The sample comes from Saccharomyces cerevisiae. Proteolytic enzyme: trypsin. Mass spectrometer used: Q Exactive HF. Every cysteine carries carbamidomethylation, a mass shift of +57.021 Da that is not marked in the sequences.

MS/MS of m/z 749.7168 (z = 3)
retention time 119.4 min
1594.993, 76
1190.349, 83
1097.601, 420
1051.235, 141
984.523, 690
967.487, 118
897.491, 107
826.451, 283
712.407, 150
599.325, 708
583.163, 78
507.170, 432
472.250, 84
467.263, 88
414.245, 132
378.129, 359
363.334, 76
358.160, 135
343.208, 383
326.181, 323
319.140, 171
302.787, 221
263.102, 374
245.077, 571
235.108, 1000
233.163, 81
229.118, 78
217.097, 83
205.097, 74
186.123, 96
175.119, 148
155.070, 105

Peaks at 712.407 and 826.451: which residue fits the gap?
The gap is 114.044, which matches asparagine (N), residue mass 114.043.

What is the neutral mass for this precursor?
2246.129 Da, i.e. (m/z − 1.00728) × 3.

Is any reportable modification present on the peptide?
No, none to report.

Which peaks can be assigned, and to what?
[(175.12, "y1 +R"), (343.21, "y3 +PA"), (414.25, "y4 +A"), (599.33, "y6 +GQ"), (712.41, "y7 +L"), (826.45, "y8 +N"), (897.49, "y9 +A"), (984.52, "y10 +S"), (1097.60, "y11 +L"), (263.10, "b2 +DF"), (378.13, "b3 +D"), (507.17, "b4 +E"), (326.18, "y3-17"), (967.49, "y10-17"), (235.11, "a2"), (205.10, "int FG"), (245.08, "int DE"), (319.14, "int FGN"), (358.16, "int DEI")]

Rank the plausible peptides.
DFDEIIFGNVLSANLGQAPAR
Estimated confidence: 99%

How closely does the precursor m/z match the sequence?
The m/z should be 749.7183 in theory, so the error is -2.0 ppm.

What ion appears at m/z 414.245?
The ion y4 gives the peak at m/z 414.245; it corresponds to the last 4 residues (APAR), charge 1+.